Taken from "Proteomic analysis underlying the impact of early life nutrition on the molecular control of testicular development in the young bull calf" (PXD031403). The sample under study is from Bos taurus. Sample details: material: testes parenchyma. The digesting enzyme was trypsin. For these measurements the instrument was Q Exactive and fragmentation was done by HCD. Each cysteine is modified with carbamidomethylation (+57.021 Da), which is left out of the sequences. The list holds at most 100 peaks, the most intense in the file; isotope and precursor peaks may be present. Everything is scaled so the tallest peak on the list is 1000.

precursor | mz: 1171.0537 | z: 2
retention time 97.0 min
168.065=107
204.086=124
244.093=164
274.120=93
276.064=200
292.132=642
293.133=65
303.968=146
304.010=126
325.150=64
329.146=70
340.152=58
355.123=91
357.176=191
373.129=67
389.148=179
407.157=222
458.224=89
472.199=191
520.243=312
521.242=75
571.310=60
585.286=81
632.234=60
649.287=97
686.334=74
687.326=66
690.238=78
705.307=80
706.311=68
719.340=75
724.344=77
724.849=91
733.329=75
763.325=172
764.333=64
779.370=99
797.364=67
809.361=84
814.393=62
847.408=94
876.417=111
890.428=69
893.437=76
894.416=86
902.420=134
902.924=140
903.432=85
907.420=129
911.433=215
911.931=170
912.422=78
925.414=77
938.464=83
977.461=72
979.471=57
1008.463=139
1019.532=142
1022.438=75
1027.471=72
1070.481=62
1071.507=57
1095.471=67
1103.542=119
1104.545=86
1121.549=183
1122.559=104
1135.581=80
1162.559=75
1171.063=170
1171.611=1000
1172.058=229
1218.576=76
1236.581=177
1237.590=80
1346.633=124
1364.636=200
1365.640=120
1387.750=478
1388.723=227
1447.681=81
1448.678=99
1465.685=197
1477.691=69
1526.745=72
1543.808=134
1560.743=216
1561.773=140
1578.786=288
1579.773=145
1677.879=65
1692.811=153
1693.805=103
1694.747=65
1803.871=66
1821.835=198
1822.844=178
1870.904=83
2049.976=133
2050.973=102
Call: EENVGLHQTLDQTLNELN(deam)CI (confidence 99%)
Molecular formula: C97H157N27O38S; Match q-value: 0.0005; Protein: Tropomyosin alpha-4 chain (TPM4, A6QR15); Protein positions: 265-284
Peak annotations: 292.132 (y2), 407.157 (y3), 520.243 (y4), 649.287 (y5), 763.325 (y6), 876.417 (y7), 977.461 (y8), 373.129 (b3), 472.199 (b4), 779.370 (b7), 907.420 (b8), 1008.463 (b9), 1121.549 (b10), 1236.581 (b11), 1364.636 (b12), 1465.685 (b13), 1578.786 (b14), 1692.811 (b15), 1821.835 (b16), 911.433 (b16++), 2049.976 (b18), 274.120 (y2-H2O), 389.148 (y3-H2O), 355.123 (b3-H2O), 1103.542 (b10-H2O), 1218.576 (b11-H2O), 1346.633 (b12-H2O), 1447.681 (b13-H2O), 1448.678 (b13-NH3), 724.344 (b13-H2O++), 724.849 (b13-NH3++), 1560.743 (b14-H2O), 1561.773 (b14-NH3), 1803.871 (b16-H2O), 902.420 (b16-H2O++), 1162.559 (parent-NH3++), 244.093 (int(EN)), 276.064 (int(N(deam)C)), 357.176 (int(LDQ)), 458.224 (int(QTLD)), 293.133 (y2 isotope), 521.242 (y4 isotope), 764.333 (y6 isotope), 902.924 (b16-H2O++ isotope), 903.432 (b16-H2O++ 2nd isotope), 911.931 (b16++ isotope), 1104.545 (b10-H2O isotope), 1122.559 (b10 isotope), 1237.590 (b11 isotope), 1365.640 (b12 isotope), 1693.805 (b15 isotope), 1822.844 (b16 isotope), 2050.973 (b18 isotope)